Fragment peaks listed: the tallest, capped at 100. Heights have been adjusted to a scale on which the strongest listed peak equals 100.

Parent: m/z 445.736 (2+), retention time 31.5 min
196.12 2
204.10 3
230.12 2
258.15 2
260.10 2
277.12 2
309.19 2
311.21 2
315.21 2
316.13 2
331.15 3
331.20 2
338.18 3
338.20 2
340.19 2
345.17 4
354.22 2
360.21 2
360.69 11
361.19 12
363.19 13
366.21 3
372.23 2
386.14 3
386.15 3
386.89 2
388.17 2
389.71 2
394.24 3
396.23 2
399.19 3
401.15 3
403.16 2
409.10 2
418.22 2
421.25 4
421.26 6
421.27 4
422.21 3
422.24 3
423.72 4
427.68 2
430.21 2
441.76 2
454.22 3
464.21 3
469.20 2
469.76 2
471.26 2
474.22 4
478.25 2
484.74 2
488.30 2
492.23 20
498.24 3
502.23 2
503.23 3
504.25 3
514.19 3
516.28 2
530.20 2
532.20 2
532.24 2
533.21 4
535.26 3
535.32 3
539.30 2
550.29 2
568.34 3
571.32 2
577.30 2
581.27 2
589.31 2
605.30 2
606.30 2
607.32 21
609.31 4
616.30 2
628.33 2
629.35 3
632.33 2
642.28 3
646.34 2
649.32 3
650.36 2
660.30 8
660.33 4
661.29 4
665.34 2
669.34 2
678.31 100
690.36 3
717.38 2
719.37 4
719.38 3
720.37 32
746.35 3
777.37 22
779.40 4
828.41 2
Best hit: LVWESEK [probable]
Formula: C41H63N9O13; Monoisotopic mass: 889.4545 Da; Intensity explained: 39%; Cleavages seen: 4 of 6; Neutral mass: 889.457 Da; Order not fixed by the main ion series: S5-K7
Annotated peaks: 258.15 [y2-H2O]; 331.15 [y5-NH3²⁺]; 345.17 [y3-H2O]; 363.19 [y3]; 403.16 [internal WES]; 474.22 [y4-H2O]; 492.23 [y4]; 502.23 [internal VWES]; 532.20 [internal WESE]; 660.30 [y5-H2O]; 661.29 [y5-NH3]; 678.31 [y5]; 777.37 [y6]

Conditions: Source species: Phocaeicola dorei CL02T00C15. The sample: strain: CL02T00C15; medium: SAB+ broth. Protease used: trypsin. Measurements were performed with timsTOF Pro as the instrument.